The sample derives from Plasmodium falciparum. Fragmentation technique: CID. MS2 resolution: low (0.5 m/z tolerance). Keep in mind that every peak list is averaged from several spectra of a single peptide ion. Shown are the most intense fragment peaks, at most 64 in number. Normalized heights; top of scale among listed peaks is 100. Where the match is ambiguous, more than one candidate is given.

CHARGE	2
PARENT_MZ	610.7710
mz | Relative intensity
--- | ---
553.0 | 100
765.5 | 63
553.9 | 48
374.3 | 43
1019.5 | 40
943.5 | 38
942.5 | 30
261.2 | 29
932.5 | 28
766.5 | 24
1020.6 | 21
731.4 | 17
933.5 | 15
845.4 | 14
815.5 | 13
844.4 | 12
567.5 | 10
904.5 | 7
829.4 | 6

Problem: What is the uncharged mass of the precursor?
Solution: Result 1219.527 Da; calc: (m/z − 1.00728) × 2.

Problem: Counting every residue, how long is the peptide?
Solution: 10 amino acid residues.

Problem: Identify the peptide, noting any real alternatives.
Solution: NSSS[Phospho]PFFINK (high, 95%)

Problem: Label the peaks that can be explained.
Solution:
261.2,y(2)
374.3,y(3)
765.5,y(6)
932.5,y(7)
1019.5,y(8)
829.4,b(7)-18
942.5,b(8)-18
943.5,b(8)-17
766.5,y(6) isotope
933.5,y(7) isotope
1020.6,y(8) isotope

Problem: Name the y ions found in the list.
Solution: y2, y3, y6, y7 and y8.

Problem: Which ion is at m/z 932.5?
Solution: Ion: y(7). m/z: 932.5. Corresponds to the last 7 residues (SPFFINK), charge 1+.